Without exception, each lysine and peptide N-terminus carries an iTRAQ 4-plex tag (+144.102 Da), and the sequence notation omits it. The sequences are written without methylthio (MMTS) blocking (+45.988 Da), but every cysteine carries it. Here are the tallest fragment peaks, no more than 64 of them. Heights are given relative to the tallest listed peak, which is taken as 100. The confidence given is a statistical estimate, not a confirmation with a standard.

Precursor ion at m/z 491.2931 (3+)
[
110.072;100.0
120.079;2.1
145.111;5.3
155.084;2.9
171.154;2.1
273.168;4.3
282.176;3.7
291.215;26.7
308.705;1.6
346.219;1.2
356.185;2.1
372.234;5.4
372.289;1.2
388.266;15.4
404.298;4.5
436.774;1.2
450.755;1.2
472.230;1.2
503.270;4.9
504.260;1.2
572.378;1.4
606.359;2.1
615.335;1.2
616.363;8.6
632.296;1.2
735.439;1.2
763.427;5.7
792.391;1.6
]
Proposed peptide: QVMLFHALPK (confidence 99%)
Modifications: only the fixed ones
Matched intensity: 87%
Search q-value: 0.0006
From protein: FAS1 domain-containing protein (COLO4_35983, A0A1R3GBI6)
Protein positions: 116-125
Identified fragments:
[
110.072;100.0 = imm(H)
120.079;2.1 = imm(F)
145.111;5.3 = whole tag
155.084;2.9 = ?
171.154;2.1 = ?
273.168;4.3 = b1
282.176;3.7 = int(ALP)
291.215;26.7 = y1
308.705;1.6 = ?
346.219;1.2 = ?
356.185;2.1 = ?
372.234;5.4 = b2
372.289;1.2 = ?
388.266;15.4 = y2
404.298;4.5 = ?
436.774;1.2 = ?
450.755;1.2 = ?
472.230;1.2 = ?
503.270;4.9 = b3
504.260;1.2 = ?
572.378;1.4 = y4
606.359;2.1 = ?
615.335;1.2 = ?
616.363;8.6 = b4
632.296;1.2 = ?
735.439;1.2 = a5
763.427;5.7 = b5
792.391;1.6 = ?
]

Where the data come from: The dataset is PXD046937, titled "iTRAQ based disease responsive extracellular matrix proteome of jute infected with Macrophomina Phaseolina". The sample comes from Corchorus olitorius. The sample: run type: fraction series; material: seedling extracellular matrix; extract: CaCl2-extracted cell wall proteins; itraq mix: uninfected control (114), Macrophomina phaseolina infected 24 h (115), 48 h (116), 96 h (117); fraction: SCX fraction 5. Proteolysis was carried out with trypsin. Data acquired on TripleTOF 6600.